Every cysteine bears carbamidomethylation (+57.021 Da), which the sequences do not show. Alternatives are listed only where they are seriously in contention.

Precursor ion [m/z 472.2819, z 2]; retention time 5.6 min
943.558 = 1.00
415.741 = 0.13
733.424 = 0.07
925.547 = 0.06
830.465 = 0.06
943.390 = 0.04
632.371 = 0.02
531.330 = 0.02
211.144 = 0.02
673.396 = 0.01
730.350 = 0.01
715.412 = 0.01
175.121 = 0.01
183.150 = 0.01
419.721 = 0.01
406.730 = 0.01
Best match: LPTTKVER (near certain)
PTMs: none
Theoretical neutral mass: 942.5498 Da
Share of listed intensity explained: 91%
Observed mass: 942.549 Da
Order not shown by the fragments: K5-E7
Annotated peaks:
- y_1, 175.121
- a_2, 183.150
- b_2, 211.144
- y_7-H2O++, 406.730
- y_7++, 415.741
- y_4, 531.330
- y_5, 632.371
- y_6-H2O, 715.412
- y_6, 733.424
- y_7, 830.465
- precursor, 943.558

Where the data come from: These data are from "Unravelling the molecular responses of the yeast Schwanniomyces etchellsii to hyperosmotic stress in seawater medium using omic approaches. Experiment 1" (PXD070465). Sample conditions: organism: Schwanniomyces etchellsii; strain: CECT 11406; material: yeast cells. The peptides result from digestion with trypsin. MS used: TripleTOF 6600+.